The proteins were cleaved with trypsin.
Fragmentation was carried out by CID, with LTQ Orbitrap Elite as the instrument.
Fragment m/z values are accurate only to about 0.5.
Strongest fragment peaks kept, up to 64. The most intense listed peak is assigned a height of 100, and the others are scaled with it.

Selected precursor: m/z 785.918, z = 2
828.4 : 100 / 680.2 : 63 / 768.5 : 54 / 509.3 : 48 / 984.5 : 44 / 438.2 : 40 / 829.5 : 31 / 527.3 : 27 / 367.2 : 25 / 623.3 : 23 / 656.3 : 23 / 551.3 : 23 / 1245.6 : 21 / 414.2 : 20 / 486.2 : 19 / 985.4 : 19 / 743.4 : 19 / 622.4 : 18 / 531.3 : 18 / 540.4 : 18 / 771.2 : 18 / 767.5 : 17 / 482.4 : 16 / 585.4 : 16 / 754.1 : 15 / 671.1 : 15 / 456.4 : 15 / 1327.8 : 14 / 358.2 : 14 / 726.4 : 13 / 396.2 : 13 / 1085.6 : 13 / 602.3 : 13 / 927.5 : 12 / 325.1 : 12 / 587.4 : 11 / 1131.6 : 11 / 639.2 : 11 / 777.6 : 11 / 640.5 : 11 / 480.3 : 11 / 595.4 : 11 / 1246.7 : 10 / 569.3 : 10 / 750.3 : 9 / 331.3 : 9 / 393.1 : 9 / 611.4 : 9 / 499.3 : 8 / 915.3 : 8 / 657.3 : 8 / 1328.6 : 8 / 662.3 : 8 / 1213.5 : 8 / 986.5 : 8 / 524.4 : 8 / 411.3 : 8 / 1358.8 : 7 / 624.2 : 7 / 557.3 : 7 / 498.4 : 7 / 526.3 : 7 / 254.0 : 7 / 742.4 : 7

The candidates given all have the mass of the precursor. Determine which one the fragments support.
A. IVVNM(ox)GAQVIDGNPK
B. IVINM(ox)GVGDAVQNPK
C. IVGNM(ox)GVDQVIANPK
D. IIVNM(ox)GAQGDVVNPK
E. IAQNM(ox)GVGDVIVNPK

Answer: B

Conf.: near certain
Ion assignments: 358.2 (y_3), 486.2 (y_4), 557.3 (y_11-H2O^2), 569.3 (b_5-H2O), 585.4 (y_5), 587.4 (b_5), 623.3 (y_12^2), 639.2 (y_6-NH3), 656.3 (y_6), 657.3 (y_6 isotope), 680.2 (y_13^2), 726.4 (b_7-NH3), 743.4 (b_7), 771.2 (y_7), 828.4 (y_8), 829.5 (y_8 isotope), 915.3 (b_9), 927.5 (y_9), 984.5 (y_10), 985.4 (y_10 isotope), 986.5 (b_10), 1085.6 (b_11), 1131.6 (y_11), 1213.5 (b_12), 1245.6 (y_12), 1246.7 (y_12 isotope), 1327.8 (b_13), 1328.6 (b_13 isotope), 1358.8 (y_13)